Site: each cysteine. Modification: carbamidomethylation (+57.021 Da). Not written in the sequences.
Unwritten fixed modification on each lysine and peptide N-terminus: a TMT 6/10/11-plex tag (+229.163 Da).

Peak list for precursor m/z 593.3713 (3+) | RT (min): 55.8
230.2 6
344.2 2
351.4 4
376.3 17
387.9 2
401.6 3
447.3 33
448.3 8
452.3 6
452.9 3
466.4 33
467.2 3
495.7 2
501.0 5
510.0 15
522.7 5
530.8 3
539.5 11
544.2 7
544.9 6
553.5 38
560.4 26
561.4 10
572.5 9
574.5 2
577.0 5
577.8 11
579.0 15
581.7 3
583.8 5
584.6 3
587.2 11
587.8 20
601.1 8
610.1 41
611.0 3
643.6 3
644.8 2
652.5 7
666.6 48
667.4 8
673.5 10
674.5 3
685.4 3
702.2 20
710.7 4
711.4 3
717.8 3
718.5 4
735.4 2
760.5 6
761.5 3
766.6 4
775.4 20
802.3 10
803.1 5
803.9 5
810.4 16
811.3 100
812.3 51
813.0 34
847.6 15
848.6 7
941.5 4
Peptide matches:
#1 NKTESSLLAK: secure, 99%
Chemical formula: C70[13C]12H143N16[15N]3O23; Monoisotopic mass: 1777.0918 Da; Error: +0.2 ppm; Share of listed intensity explained: 44%; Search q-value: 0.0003; From protein: Dual specificity protein kinase TTK (TTK, P33981); Location: 358-367; Organism: Homo sapiens; Observed mass: 1777.092 Da; Order not shown by the fragments: T3-E4
Annotation:
376.3	y1 +K
447.3	y2 +A
560.4	y3 +L
673.5	y4 +L
760.5	y5 +S
847.6	y6 +S
539.5	y8^2 +TE
344.2	b1 +N
466.4	b4^2 +KTE
510.0	b5^2 +S
553.5	b6^2 +S
610.1	b7^2 +L
666.6	b8^2 +L
702.2	b9^2 +A
448.3	y2+i
561.4	y3+i
674.5	y4+i
761.5	y5+i
848.6	y6+i

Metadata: The specimen is from Homo sapiens. Recorded for this sample: fraction: 18. Digestion enzyme: trypsin. These are CID spectra acquired on Orbitrap Fusion Lumos. MS2 resolution: low (0.5 m/z tolerance).